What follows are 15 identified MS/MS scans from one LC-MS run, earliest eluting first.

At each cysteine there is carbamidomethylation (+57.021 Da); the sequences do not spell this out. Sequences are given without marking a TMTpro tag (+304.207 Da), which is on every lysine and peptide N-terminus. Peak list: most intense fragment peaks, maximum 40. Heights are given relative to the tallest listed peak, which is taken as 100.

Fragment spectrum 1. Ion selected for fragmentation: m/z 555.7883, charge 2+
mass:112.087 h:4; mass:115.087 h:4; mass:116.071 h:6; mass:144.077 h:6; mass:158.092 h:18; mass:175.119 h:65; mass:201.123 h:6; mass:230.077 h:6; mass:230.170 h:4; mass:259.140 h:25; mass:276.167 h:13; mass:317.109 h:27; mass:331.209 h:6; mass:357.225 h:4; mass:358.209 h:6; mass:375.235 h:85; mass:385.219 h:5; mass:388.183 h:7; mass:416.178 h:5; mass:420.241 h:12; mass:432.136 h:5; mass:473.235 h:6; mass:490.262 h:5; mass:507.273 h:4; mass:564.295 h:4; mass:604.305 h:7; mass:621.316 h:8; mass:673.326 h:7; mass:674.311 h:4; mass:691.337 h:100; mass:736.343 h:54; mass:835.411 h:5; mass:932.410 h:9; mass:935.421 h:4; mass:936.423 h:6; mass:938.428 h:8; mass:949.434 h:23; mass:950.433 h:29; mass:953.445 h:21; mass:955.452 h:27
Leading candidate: DSGGDVTR (secure, 99%)
Bond coverage: 7 of 7
Order not shown by the fragments: none
Peak annotations:
112.09 immonium R-NH3
158.09 y1-NH3
175.12 y1
201.12 int VT
230.08 int GGD
259.14 y2-NH3
276.17 y2
317.11 int SGGD
357.23 y3-H2O
358.21 y3-NH3
375.24 y3
420.24 b1
473.24 y4-NH3
490.26 y4
507.27 b2
564.30 b3
604.31 y6
621.32 b4
673.33 y7-H2O
674.31 y7-NH3
691.34 y7
736.34 b5
835.41 b6

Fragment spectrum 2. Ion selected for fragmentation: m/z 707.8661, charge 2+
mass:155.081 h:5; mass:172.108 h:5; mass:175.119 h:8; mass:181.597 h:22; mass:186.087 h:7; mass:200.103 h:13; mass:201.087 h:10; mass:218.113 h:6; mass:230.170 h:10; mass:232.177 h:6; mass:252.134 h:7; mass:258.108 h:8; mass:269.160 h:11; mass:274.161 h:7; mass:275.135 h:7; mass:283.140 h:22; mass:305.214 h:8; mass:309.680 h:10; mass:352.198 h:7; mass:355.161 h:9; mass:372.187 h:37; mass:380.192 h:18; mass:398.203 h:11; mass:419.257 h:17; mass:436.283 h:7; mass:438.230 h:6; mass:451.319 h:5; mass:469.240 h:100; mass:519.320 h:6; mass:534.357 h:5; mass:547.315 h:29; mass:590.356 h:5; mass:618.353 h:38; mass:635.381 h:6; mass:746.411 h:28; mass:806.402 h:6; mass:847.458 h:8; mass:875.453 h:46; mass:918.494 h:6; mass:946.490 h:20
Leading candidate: NQAQEAPPGQA (secure, 99%)
Bond coverage: 9 of 10
Order not shown by the fragments: Q10-A11
Peak annotations:
155.08 int PG
186.09 int GQ
200.10 y2-H2O
201.09 y2-NH3
218.11 y2
252.13 int PPG
258.11 y3-NH3
275.14 y3
283.14 int PGQ
305.21 cleaved tag
355.16 y4-NH3
372.19 y4
380.19 int PPGQ
419.26 b1
469.24 y5
519.32 a2
547.32 b2
590.36 a3
618.35 b3
746.41 b4
847.46 a5
875.45 b5
918.49 a6
946.49 b6

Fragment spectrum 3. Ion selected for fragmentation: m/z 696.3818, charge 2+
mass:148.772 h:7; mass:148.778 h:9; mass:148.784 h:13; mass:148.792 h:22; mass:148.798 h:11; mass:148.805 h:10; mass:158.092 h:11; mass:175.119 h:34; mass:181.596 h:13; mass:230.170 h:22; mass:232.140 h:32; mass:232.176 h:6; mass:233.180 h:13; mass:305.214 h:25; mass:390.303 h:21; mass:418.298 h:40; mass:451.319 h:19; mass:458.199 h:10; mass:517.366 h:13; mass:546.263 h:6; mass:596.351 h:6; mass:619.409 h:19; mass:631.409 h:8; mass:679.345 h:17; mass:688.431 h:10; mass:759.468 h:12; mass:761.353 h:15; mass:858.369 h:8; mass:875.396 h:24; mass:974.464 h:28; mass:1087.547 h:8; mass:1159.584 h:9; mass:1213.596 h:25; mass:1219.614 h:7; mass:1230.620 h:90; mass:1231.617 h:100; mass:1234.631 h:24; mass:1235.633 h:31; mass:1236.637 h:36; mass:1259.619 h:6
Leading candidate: LVNGASANEGR (secure, 99%)
Bond coverage: 8 of 10
Order not shown by the fragments: A7-E9
Peak annotations:
158.09 y1-NH3
175.12 y1
232.14 y2
305.21 cleaved tag
390.30 a1
418.30 b1
458.20 y4-NH3
517.37 b2
546.26 y5
631.41 b3
688.43 b4
759.47 b5
761.35 y8
858.37 y9-NH3
875.40 y9
974.46 y10

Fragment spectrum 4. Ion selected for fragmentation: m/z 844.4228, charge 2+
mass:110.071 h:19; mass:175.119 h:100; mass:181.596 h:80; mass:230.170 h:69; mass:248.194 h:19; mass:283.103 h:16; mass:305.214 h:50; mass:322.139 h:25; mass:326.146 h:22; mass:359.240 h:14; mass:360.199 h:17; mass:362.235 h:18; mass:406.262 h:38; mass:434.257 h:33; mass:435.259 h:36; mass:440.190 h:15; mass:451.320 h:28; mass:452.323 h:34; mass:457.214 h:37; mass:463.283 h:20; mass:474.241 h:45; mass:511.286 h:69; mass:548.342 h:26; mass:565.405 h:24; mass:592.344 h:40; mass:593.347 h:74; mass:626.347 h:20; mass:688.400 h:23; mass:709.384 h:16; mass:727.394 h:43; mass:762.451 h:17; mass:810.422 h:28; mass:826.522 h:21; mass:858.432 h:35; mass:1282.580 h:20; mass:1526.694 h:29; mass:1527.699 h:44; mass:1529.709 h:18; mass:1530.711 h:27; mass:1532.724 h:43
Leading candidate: TGYTMVQENGQR (secure, 99%)
Bond coverage: 8 of 11
Order not shown by the fragments: V6-E8, G10-Q11
Peak annotations:
175.12 y1
305.21 cleaved tag
322.14 int GYT
360.20 y3
406.26 b1
457.21 y4-NH3
463.28 b2
474.24 y4
626.35 b3
709.38 b4-H2O
727.39 b4
858.43 b5
1282.58 y11

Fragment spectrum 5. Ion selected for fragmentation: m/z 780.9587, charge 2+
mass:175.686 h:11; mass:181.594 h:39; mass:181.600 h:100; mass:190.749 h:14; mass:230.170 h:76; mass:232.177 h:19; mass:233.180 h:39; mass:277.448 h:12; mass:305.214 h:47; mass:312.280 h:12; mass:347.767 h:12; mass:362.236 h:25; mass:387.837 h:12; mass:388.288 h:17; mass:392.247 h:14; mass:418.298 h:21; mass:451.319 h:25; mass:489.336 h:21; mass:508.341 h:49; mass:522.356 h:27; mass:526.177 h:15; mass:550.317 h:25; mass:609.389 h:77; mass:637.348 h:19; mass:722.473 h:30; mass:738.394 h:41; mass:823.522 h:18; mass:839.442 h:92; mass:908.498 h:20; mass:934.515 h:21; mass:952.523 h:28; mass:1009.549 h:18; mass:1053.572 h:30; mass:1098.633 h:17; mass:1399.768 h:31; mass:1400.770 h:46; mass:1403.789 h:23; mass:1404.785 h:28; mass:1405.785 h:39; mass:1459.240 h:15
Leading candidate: GTSSTTITGK (secure, 99%)
Bond coverage: 9 of 9
Order not shown by the fragments: none
Peak annotations:
305.21 cleaved tag
362.24 b1
451.32 y1
508.34 y2
550.32 b3
609.39 y3
637.35 b4
722.47 y4
738.39 b5
823.52 y5
839.44 b6
934.52 b7-H2O
952.52 b7
1053.57 b8
1098.63 y8

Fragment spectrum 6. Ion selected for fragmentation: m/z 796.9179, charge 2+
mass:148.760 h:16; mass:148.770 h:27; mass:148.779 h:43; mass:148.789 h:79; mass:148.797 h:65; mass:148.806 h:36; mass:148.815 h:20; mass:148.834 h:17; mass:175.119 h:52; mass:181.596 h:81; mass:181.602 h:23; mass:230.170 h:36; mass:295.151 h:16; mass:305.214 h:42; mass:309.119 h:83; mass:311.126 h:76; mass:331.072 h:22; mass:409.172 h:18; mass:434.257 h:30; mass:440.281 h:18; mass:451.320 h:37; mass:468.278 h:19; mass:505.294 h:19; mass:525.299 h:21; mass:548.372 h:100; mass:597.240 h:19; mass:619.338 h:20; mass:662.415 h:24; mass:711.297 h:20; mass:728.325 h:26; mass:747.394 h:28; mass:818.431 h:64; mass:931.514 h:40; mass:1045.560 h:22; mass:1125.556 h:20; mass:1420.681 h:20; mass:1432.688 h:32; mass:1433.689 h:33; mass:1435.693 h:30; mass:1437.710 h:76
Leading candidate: YGLQVGGAACHR (probable, 90%)
Bond coverage: 4 of 11
Order not shown by the fragments: L3-V5, G6-H11
Peak annotations:
175.12 y1
295.15 y2-NH3
305.21 cleaved tag
440.28 a1
468.28 b1
525.30 b2
711.30 y7-NH3
728.33 y7
1125.56 y11

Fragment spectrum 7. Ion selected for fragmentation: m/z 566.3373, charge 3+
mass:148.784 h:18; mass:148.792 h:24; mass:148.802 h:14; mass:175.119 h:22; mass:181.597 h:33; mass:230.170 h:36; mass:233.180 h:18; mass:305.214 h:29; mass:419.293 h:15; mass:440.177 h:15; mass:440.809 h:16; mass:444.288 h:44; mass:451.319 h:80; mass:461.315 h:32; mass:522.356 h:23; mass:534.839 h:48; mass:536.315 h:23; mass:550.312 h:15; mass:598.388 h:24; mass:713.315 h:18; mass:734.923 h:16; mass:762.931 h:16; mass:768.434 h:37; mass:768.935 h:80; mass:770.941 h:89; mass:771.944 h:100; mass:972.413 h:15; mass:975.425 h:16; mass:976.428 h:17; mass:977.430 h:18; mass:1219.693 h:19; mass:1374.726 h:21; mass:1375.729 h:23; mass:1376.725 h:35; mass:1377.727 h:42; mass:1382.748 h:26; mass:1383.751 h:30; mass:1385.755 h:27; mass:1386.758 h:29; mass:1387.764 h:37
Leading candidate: RPPTAGSQFK (probable, 90%)
Bond coverage: 3 of 9
Order not shown by the fragments: P2-Q8
Peak annotations:
305.21 cleaved tag
451.32 y1
461.32 b1
550.31 b8++
598.39 y2

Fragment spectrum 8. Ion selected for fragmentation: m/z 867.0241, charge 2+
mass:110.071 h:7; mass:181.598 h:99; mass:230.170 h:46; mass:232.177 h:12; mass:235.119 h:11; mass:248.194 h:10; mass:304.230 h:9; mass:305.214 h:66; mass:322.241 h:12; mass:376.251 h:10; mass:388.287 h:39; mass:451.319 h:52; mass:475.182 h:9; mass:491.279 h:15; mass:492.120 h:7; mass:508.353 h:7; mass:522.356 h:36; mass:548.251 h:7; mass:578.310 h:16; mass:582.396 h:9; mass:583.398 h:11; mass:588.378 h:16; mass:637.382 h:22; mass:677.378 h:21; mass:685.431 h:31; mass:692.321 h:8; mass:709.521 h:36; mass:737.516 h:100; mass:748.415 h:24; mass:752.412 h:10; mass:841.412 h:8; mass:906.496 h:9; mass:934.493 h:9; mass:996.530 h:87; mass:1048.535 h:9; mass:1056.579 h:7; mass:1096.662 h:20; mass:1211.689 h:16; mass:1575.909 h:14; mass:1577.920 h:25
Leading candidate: KPFDDAK (secure, 99%)
Bond coverage: 5 of 6
Order not shown by the fragments: P2-F3
Peak annotations:
305.21 cleaved tag
451.32 y1
475.18 int PFDD
522.36 y2
637.38 y3
709.52 a1
737.52 b1
752.41 y4
996.53 y6
1096.66 b4
1211.69 b5

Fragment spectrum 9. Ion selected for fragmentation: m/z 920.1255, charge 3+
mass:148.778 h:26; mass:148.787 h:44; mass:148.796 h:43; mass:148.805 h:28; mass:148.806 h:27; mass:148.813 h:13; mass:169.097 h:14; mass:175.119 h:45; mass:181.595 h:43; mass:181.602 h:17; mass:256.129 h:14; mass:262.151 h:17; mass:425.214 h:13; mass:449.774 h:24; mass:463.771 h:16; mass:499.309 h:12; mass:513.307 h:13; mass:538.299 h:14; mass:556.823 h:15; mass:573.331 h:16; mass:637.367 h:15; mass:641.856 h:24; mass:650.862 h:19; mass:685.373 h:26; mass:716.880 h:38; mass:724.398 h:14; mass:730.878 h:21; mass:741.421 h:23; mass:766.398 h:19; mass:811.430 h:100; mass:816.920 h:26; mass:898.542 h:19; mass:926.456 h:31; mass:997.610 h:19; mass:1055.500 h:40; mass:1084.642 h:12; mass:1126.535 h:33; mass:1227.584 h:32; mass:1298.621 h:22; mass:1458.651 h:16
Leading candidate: ERPAPAVSSTCATAEDSSVLYSR (secure, 99%)
Bond coverage: 16 of 22
Order not shown by the fragments: E1-A6, S9-T10
Peak annotations:
169.10 int PA
175.12 y1
262.15 y2
425.21 y3
463.77 b6++
513.31 b7++
538.30 y4
556.82 b8++
573.33 b2-NH3
637.37 y5
641.86 b10-H2O++
650.86 b10++
724.40 y6
730.88 b11++
741.42 b4-NH3
766.40 b12++
811.43 y7
816.92 b13++
926.46 y8
1055.50 y9
1126.54 y10
1227.58 y11
1298.62 y12
1458.65 y13

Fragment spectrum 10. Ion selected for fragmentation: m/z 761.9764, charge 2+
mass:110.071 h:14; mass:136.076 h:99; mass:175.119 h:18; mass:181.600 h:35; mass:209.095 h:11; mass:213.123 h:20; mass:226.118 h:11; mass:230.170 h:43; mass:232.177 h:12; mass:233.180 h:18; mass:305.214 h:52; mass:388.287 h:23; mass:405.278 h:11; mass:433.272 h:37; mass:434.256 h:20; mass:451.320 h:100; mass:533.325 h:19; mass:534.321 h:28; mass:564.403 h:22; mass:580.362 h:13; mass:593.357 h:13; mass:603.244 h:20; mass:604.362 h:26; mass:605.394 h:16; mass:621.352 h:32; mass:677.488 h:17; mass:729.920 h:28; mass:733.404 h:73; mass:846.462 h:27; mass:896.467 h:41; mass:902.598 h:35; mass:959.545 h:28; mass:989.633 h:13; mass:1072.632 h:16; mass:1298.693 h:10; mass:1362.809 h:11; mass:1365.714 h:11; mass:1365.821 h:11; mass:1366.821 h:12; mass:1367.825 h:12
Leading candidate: QTSPQLIK (secure, 99%)
Bond coverage: 6 of 7
Order not shown by the fragments: P4-Q5
Peak annotations:
305.21 cleaved tag
405.28 a1
433.27 b1
451.32 y1
534.32 b2
564.40 y2
593.36 a3
621.35 b3
677.49 y3
846.46 b5
902.60 y5
959.55 b6
989.63 y6
1072.63 b7

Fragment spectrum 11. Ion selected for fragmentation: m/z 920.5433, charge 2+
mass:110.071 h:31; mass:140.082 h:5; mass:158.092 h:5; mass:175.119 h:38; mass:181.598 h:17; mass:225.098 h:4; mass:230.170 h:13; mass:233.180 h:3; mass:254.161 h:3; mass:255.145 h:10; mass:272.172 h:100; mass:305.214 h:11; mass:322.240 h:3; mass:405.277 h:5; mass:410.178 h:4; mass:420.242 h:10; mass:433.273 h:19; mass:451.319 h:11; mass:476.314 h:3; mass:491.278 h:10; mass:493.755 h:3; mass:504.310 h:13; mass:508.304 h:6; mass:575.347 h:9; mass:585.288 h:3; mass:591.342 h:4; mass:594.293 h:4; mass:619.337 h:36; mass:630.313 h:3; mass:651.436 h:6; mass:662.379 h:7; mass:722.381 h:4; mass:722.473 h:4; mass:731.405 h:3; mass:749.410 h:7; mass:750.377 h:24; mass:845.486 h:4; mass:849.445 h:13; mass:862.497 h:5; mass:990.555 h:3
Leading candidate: QAASSLQQASLK (secure, 99%)
Bond coverage: 10 of 11
Order not shown by the fragments: S10-L11
Peak annotations:
305.21 cleaved tag
405.28 a1
433.27 b1
451.32 y1
476.31 a2
504.31 b2
575.35 b3
651.44 y3
662.38 b4
722.47 y4
731.41 b5-H2O
749.41 b5
862.50 b6
990.56 b7

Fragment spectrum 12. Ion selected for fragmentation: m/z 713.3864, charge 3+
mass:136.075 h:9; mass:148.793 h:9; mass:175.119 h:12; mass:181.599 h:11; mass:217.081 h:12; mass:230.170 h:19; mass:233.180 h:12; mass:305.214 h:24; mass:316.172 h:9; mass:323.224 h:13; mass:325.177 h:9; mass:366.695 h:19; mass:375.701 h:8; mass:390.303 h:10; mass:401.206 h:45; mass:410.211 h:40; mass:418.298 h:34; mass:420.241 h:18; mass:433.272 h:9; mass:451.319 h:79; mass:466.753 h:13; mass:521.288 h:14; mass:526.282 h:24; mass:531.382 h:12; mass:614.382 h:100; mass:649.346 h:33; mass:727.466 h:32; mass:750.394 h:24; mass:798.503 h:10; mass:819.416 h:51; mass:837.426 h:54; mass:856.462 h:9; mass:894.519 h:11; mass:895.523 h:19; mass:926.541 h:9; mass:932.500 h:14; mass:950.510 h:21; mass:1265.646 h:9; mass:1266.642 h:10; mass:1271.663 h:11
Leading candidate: DTQTSITDSSAIYK (secure, 99%)
Bond coverage: 10 of 13
Order not shown by the fragments: T7-S10
Peak annotations:
136.08 immonium Y
217.08 int TD
305.21 cleaved tag
420.24 b1
451.32 y1
521.29 b2
614.38 y2
649.35 b3
727.47 y3
750.39 b4
798.50 y4
819.42 b5-H2O
837.43 b5
932.50 b6-H2O
950.51 b6

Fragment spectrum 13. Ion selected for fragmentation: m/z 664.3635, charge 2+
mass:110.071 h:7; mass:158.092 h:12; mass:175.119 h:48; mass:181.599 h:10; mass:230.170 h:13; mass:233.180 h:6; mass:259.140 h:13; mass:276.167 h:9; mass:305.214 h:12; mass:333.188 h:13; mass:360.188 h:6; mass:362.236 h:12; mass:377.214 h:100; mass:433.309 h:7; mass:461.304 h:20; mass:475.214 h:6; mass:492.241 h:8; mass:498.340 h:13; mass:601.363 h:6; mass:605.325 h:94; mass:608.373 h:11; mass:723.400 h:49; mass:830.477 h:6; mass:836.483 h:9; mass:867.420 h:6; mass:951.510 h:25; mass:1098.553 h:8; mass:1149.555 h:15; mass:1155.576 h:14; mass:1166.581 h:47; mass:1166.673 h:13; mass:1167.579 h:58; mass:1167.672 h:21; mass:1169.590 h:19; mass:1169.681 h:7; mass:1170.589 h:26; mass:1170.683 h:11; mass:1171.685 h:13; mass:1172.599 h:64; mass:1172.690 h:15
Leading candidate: GVFDLDTTR (secure, 99%)
Bond coverage: 8 of 8
Order not shown by the fragments: none
Peak annotations:
158.09 y1-NH3
175.12 y1
259.14 y2-NH3
276.17 y2
305.21 cleaved tag
360.19 y3-NH3
362.24 b1
377.21 y3
433.31 a2
461.30 b2
475.21 y4-NH3
492.24 y4
605.33 y5
608.37 b3
723.40 b4
836.48 b5
867.42 y7
951.51 b6

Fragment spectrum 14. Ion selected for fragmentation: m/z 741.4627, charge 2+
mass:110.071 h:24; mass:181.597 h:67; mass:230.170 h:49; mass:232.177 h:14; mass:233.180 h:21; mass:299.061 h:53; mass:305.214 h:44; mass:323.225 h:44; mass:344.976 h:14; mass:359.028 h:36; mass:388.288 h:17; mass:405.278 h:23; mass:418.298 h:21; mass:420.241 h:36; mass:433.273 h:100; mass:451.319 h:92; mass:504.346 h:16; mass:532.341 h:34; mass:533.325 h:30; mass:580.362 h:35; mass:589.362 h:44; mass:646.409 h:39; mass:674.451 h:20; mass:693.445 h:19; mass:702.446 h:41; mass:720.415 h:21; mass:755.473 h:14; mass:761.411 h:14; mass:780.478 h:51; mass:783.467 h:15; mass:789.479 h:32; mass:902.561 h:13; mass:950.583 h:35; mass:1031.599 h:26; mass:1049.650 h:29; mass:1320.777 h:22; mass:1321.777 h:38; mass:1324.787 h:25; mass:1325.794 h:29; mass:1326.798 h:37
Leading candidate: QVGISLEK (secure, 99%)
Bond coverage: 7 of 7
Order not shown by the fragments: none
Peak annotations:
305.21 cleaved tag
405.28 a1
433.27 b1
451.32 y1
504.35 a2
532.34 b2
580.36 y2
589.36 b3
674.45 a4
693.45 y3
702.45 b4
780.48 y4
789.48 b5
902.56 b6
950.58 y6
1031.60 b7
1049.65 y7

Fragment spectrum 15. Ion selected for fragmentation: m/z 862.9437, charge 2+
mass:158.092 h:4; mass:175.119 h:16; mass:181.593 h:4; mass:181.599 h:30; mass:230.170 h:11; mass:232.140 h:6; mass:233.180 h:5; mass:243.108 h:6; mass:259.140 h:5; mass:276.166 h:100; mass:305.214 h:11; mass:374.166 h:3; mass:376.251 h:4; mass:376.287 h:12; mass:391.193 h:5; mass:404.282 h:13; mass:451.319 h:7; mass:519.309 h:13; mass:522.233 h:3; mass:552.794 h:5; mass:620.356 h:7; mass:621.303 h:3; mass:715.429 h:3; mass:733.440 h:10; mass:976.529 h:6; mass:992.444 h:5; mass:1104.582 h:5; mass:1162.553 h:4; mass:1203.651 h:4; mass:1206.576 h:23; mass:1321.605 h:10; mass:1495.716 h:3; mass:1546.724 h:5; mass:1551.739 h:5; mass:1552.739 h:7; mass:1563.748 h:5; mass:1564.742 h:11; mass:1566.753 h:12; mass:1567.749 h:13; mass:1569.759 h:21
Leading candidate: VDTLENQVMDTR (secure, 99%)
Bond coverage: 10 of 11
Order not shown by the fragments: E5-N6
Peak annotations:
158.09 y1-NH3
175.12 y1
243.11 int NQ
259.14 y2-NH3
276.17 y2
305.21 cleaved tag
374.17 y3-NH3
376.29 a1
391.19 y3
404.28 b1
519.31 b2
522.23 y4
620.36 b3
621.30 y5
715.43 b4-H2O
733.44 b4
976.53 b6
992.44 y8
1104.58 b7
1203.65 b8
1206.58 y10
1321.61 y11

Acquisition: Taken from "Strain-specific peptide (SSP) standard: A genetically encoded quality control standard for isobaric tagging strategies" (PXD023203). The sample originates from Mus musculus. Sample details: material: liver; mixed channels: liver from 8 mouse strains (129S1/SvImJ, A/J, C57BL/6J, CAST/EiJ, NOD/ShiLtJ, NZO/HlLtJ, PWK/PhJ, WSB/EiJ). Protease for the digest: trypsin. Spectra were acquired by HCD fragmentation; the instrument was Orbitrap Eclipse.